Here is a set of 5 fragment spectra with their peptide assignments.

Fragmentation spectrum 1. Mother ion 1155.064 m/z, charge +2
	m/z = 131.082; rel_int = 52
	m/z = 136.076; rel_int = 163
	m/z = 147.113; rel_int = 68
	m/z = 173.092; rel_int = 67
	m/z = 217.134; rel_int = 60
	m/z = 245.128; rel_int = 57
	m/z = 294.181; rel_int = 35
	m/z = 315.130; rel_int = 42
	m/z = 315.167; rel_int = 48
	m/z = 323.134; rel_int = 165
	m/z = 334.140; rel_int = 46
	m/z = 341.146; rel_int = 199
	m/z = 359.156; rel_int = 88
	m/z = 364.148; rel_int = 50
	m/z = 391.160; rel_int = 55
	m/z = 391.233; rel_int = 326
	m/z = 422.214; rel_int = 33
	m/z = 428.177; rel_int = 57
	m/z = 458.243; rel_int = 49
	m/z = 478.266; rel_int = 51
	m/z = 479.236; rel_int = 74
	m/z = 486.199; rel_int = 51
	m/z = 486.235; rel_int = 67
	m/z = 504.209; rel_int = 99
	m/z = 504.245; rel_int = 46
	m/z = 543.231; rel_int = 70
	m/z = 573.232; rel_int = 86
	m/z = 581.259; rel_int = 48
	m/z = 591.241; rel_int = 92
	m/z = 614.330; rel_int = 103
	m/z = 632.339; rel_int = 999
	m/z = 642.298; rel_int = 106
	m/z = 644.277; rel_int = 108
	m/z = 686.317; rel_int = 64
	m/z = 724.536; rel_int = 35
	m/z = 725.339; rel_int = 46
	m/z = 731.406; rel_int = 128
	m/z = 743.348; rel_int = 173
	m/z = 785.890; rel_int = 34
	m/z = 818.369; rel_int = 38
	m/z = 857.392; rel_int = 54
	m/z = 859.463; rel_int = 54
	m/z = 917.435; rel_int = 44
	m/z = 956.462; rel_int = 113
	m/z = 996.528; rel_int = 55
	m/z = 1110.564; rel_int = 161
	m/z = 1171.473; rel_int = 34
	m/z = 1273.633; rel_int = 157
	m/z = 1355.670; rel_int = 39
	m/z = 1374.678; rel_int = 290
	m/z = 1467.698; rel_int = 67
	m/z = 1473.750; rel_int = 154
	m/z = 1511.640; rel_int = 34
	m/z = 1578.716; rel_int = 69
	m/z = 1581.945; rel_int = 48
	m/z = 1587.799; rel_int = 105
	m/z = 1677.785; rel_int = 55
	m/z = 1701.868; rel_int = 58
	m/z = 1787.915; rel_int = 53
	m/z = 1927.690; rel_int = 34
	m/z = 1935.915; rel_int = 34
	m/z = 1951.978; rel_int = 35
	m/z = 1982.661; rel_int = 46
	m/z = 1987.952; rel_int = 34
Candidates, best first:
1) EAGTYSLNVTYGGHQVPGSPFK	very high
Backbone bonds with an ion: 15 of 21
Protein match: Filamin-A (FLNA, P21333)
Protein's organism: Homo sapiens
Neutral mass: 2308.113 Da
Order not shown by the fragments: E1-T4, S6-L7, P17-G18
Assignments: 147.11 -> y1, 294.18 -> y2, 391.23 -> y3, 478.27 -> y4, 632.34 -> y6, 731.41 -> y7, 859.46 -> y8, 996.53 -> y9, 1110.56 -> y11, 1273.63 -> y12, 1374.68 -> y13, 1473.75 -> y14, 1587.80 -> y15, 1787.92 -> y17, 359.16 -> b4, 1578.72 -> b15, 1677.79 -> b16, 614.33 -> y6-H2O, 785.89 -> y15-NH3++, 341.15 -> b4-H2O, 504.21 -> b5-H2O, 591.24 -> b6-H2O, 818.37 -> b8-H2O, 917.44 -> b9-H2O, 173.09 -> a2, 217.13 -> internal PF-CO, 245.13 -> internal PF, 315.17 -> internal SLN, 422.21 -> internal GHQV, 486.24 -> internal PGSPF, 136.08 -> Y immonium

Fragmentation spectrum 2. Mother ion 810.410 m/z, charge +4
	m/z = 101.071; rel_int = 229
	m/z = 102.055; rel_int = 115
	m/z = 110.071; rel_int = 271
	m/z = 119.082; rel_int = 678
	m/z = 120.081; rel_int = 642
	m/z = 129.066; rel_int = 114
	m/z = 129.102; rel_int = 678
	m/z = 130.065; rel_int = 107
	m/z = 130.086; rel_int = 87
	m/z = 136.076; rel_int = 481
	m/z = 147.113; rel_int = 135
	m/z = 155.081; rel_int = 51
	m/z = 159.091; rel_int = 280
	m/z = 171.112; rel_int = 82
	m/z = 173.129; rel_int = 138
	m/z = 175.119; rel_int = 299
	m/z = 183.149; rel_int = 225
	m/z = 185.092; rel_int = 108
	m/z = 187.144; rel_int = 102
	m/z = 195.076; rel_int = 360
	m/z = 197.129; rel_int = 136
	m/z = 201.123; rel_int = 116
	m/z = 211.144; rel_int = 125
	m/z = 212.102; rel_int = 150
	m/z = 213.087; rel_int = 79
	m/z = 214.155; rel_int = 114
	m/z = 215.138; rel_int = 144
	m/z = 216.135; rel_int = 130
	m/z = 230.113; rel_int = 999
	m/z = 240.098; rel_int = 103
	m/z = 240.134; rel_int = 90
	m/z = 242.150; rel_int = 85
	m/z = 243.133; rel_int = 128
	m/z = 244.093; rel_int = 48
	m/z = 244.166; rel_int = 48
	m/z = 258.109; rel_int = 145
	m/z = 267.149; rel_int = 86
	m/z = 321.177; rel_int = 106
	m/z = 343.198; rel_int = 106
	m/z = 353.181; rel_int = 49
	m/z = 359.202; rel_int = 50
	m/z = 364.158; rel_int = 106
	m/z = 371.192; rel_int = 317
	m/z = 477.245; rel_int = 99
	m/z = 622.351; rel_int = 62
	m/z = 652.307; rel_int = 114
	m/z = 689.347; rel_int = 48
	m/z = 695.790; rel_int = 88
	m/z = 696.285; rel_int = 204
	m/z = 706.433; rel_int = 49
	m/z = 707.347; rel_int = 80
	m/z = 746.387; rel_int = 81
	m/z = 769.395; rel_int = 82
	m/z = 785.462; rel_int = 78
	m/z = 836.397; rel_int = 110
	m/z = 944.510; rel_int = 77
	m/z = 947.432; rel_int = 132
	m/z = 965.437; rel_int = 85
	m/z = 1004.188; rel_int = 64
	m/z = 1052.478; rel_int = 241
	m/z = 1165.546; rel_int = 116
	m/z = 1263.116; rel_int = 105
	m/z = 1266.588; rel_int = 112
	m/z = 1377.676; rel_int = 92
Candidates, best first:
1) TQLEQLPEHIKEPIWETLSEEKEESKS selected as M+1	high
Backbone bonds with an ion: 10 of 26
Protein match: Small ribosomal subunit protein uS10m (MRPS10, P82664)
Protein's organism: Homo sapiens
Neutral mass: 3237.611 Da (M+1 peak)
Order not shown by the fragments: T1-Q2, E4-L6, P7-E16, K22-E24, S25-S27
Assignments: 321.18 -> y3, 707.35 -> y6, 836.40 -> y7, 965.44 -> y8, 1052.48 -> y9, 1165.55 -> y10, 1266.59 -> y11, 1263.12 -> y21++, 230.11 -> b2, 343.20 -> b3, 216.14 -> y2-H2O, 689.35 -> y6-H2O, 947.43 -> y8-H2O, 212.10 -> b2-H2O, 213.09 -> b2-NH3, 353.18 -> internal QLE-H2O, 364.16 -> internal PEH, 371.19 -> internal QLE, 477.25 -> internal LPEH, 101.07 -> Q immonium, 102.06 -> E immonium, 110.07 -> H immonium, 159.09 -> W immonium

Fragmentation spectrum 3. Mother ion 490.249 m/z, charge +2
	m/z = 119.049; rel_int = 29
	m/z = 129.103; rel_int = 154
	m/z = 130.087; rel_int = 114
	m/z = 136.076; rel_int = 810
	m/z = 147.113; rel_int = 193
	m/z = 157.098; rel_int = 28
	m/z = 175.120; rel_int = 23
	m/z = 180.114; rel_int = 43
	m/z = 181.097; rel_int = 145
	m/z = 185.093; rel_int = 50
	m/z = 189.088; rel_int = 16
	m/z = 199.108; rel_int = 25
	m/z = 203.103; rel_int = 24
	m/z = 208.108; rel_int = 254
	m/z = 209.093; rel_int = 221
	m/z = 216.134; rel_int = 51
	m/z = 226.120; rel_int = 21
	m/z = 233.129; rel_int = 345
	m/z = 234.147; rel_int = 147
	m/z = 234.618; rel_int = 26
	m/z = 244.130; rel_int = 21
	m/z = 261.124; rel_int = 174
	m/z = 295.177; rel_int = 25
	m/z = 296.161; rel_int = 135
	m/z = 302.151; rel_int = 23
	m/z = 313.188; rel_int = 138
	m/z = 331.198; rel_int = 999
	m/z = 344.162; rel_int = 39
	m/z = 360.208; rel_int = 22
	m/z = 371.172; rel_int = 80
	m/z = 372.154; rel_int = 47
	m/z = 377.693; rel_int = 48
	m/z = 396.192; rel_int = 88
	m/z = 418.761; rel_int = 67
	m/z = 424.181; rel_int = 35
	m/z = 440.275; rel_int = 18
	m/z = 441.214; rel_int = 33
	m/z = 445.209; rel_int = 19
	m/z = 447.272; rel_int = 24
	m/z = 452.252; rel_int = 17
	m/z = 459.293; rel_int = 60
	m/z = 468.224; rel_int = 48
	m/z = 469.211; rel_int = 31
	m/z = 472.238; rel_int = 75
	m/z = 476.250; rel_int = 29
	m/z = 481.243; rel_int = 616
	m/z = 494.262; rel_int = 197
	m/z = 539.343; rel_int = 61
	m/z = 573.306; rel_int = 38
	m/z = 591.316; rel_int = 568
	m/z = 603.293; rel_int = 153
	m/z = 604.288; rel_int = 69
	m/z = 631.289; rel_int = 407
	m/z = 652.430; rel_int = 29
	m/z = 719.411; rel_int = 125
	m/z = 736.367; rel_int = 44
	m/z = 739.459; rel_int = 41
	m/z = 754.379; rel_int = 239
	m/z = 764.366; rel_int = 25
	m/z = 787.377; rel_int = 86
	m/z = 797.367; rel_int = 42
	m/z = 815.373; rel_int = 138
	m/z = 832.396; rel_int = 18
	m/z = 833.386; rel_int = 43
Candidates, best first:
1) QPYPYPSK	very high
Backbone bonds with an ion: 6 of 7
Protein match: Thioredoxin-related transmembrane protein 1 (TMX1, Q9H3N1)
Protein's organism: Homo sapiens
Neutral mass: 978.483 Da
Order not shown by the fragments: Q1-P2
Assignments: 147.11 -> y1, 234.15 -> y2, 331.20 -> y3, 494.26 -> y4, 591.32 -> y5, 296.16 -> y5++, 754.38 -> y6, 377.69 -> y6++, 226.12 -> b2, 833.39 -> b7, 129.10 -> y1-H2O, 130.09 -> y1-NH3, 216.13 -> y2-H2O, 313.19 -> y3-H2O, 476.25 -> y4-H2O, 573.31 -> y5-H2O, 736.37 -> y6-H2O, 208.11 -> b2-H2O, 209.09 -> b2-NH3, 371.17 -> b3-H2O, 372.15 -> b3-NH3, 468.22 -> b4-H2O, 469.21 -> b4-NH3, 631.29 -> b5-H2O, 815.37 -> b7-H2O, 481.24 -> precursor-H2O++, 157.10 -> internal PS-CO, 185.09 -> internal PS, 233.13 -> internal PY-CO, 261.12 -> internal PY, 445.21 -> internal PYPS, 136.08 -> Y immonium

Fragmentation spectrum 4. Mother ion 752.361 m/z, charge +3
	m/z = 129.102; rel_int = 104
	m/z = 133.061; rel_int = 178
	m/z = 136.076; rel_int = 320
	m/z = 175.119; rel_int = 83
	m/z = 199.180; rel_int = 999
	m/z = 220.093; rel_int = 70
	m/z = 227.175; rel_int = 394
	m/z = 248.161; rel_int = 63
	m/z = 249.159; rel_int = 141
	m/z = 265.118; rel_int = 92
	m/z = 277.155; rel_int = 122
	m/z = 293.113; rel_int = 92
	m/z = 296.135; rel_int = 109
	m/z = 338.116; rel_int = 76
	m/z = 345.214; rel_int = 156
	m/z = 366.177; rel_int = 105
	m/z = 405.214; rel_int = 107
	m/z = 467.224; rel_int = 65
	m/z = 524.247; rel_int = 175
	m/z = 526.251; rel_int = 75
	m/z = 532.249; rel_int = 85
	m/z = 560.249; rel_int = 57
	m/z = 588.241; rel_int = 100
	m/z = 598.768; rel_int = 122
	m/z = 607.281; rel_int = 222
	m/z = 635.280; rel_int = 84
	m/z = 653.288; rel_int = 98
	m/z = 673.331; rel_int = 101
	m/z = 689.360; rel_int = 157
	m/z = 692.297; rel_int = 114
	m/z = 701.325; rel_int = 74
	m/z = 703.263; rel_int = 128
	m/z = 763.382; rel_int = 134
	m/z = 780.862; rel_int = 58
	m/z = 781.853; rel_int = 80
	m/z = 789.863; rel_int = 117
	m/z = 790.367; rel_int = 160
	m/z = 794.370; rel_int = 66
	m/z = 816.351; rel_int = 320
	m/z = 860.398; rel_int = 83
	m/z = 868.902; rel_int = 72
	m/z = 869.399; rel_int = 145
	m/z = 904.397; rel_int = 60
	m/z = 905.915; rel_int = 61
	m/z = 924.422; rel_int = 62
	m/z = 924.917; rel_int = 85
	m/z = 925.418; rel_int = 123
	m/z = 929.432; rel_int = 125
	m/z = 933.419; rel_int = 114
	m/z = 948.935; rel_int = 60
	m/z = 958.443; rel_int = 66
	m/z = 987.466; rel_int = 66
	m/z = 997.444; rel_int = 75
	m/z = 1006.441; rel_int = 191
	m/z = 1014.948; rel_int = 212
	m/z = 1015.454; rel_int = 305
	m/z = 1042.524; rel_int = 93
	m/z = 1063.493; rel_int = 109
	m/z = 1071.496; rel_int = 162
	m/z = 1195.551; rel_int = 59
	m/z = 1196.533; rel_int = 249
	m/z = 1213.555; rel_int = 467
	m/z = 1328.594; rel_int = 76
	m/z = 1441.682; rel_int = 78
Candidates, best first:
1) ILYEGTHLDPERKHN(+0.98)GSSSN	very high
Backbone bonds with an ion: 12 of 19
Protein match: Cytochrome c oxidase assembly protein COX20, mitochondrial (COX20, Q5RI15)
Protein's organism: Homo sapiens
Neutral mass: 2254.061 Da
Order not shown by the fragments: G5-T6, P10-E11, R12-K13, H14-S18
Assignments: 133.06 -> y1, 220.09 -> y2, 703.26 -> y7, 987.47 -> y9, 1213.56 -> y11, 607.28 -> y11++, 1328.59 -> y12, 1441.68 -> y13, 789.86 -> y14++, 868.90 -> y16++, 933.42 -> y17++, 1014.95 -> y18++, 1071.50 -> y19++, 227.18 -> b2, 1042.52 -> b9, 1195.55 -> y11-H2O, 1196.53 -> y11-NH3, 598.77 -> y11-NH3++, 780.86 -> y14-H2O++, 860.40 -> y16-NH3++, 924.42 -> y17-H2O++, 924.92 -> y17-NH3++, 1006.44 -> y18-NH3++, 199.18 -> a2, 249.16 -> internal LY-CO, 265.12 -> internal YE-CO, 277.16 -> internal LY, 293.11 -> internal YE, 296.14 -> internal GTH, 366.18 -> internal HLD, 467.22 -> internal THLD, 763.38 -> internal PERKHN(+0.98), 136.08 -> Y immonium, 790.37 -> y14++ iso1, 869.40 -> y16++ iso1, 925.42 -> y17-NH3++ iso1, 1015.45 -> y18++ iso1

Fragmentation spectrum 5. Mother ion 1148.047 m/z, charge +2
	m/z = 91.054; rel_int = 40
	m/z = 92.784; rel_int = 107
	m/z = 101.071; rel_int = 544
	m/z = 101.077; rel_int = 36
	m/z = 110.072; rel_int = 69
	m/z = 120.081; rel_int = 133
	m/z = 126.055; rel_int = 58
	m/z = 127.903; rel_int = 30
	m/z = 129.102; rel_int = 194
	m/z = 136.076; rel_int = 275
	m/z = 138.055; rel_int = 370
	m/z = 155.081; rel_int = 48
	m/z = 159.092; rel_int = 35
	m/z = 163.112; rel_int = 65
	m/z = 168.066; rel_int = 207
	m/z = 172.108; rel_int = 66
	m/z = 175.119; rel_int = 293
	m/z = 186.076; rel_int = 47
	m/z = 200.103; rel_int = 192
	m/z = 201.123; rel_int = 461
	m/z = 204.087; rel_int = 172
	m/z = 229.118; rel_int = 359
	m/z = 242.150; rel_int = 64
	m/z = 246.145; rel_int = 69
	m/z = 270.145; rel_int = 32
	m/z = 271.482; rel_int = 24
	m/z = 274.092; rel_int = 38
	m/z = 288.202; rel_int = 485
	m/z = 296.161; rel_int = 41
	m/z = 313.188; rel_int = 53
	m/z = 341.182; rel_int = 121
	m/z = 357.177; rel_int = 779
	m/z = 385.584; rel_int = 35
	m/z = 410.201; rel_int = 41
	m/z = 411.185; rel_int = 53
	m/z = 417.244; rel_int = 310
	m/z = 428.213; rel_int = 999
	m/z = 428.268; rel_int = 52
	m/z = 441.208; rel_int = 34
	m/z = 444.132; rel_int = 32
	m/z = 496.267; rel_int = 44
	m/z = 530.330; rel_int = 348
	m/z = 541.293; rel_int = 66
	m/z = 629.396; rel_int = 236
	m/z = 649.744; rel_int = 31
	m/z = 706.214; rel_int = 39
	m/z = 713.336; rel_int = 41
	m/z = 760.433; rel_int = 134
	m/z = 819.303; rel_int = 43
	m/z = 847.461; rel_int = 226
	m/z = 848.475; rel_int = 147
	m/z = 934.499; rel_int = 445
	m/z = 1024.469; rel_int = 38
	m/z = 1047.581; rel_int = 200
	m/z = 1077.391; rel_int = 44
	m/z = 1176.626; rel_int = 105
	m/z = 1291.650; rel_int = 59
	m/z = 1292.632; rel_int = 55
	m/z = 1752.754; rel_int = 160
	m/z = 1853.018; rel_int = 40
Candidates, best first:
1) LQAIC(+57.02)GISC(+57.02)DELSSMVLELR selected as M+1	high
Backbone bonds with an ion: 13 of 19
Protein match: Thrombospondin-1 (THBS1, P07996)
Protein's organism: Homo sapiens
Neutral mass: 2294.079 Da (M+1 peak)
Order not shown by the fragments: L1-Q2, I4-C9
Assignments: 175.12 -> y1, 288.20 -> y2, 417.24 -> y3, 530.33 -> y4, 629.40 -> y5, 760.43 -> y6, 847.46 -> y7, 934.50 -> y8, 1047.58 -> y9, 1176.63 -> y10, 1291.65 -> y11, 242.15 -> b2, 313.19 -> b3, 296.16 -> b3-NH3, 101.07 -> Q immonium

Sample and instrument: The specimen is from Homo sapiens. The peptide ions were fragmented by HCD.